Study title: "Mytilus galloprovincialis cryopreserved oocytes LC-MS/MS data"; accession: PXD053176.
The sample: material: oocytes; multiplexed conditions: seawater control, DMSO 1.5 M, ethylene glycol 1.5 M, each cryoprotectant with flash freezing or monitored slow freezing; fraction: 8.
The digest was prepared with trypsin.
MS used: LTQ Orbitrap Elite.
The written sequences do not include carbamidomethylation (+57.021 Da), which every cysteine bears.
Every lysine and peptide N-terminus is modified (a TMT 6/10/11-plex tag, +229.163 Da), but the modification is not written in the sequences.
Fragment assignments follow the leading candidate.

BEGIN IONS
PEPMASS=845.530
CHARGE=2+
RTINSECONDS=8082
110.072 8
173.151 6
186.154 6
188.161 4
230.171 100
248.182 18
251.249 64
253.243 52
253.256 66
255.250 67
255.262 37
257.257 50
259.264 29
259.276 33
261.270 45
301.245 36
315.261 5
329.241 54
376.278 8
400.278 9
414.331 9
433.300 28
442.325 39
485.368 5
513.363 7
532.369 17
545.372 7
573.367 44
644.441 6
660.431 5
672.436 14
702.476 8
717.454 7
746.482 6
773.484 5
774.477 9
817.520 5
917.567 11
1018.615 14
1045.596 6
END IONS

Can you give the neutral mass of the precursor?
Neutral mass = 2 × (m/z − 1.00728) = 1689.045 Da.

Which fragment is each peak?
y1 376.278, y2 433.300, y3 532.369, y5 702.476, y8 917.567, y9 1018.615, b1 329.241, b2 442.325, b3 573.367, b4 672.436, b5 773.484, b9 1045.596, a1 301.245, a2 414.331, a3 545.372, a4 644.441, cleaved tag 230.171

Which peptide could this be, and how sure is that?
VIMVTGGTGLVGK
P(correct): 99%
Not ruled out: none

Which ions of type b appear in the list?
b1, b2, b3, b4, b5 and b9.